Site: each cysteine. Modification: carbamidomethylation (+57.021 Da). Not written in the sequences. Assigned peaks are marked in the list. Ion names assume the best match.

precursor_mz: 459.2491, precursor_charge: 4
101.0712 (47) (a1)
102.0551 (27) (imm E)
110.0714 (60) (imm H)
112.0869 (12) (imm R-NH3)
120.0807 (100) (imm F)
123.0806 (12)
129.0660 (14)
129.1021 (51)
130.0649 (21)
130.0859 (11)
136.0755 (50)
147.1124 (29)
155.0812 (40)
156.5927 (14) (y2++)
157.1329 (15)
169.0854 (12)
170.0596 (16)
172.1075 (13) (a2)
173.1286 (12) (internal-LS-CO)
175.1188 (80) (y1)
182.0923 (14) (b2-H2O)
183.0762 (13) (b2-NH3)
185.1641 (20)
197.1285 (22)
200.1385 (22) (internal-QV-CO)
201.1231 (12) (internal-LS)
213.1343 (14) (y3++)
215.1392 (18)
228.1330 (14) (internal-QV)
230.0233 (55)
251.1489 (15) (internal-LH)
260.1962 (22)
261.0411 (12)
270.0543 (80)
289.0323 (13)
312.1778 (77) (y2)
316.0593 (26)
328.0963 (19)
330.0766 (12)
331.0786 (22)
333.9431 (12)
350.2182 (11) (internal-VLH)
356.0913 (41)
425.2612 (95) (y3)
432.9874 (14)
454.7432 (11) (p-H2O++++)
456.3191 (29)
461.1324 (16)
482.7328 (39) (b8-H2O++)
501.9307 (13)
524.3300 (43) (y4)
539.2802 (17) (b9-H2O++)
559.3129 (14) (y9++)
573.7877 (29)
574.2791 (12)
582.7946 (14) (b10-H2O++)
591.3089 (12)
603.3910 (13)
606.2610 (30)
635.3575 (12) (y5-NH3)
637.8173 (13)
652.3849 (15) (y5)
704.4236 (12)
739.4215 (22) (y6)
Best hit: QALEQFHQLSQVLHR
Probability correct: 0.99
Also possible: none close
Modifications: none
Molecular formula: C81H128N26O23
Error: +1.5 ppm
Explained intensity: 50%
Organism: Homo sapiens

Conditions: Organism: Homo sapiens. Recorded for this sample: strain: primary erythroid progenitor (CFU-E) cells; material: whole cell lysate; clinical group: healthy donor; treatment: unstimulated, growth factor deprived; method: label-free LC-MS/MS, Q Exactive. The protease used was trypsin. Fragmentation was carried out by HCD.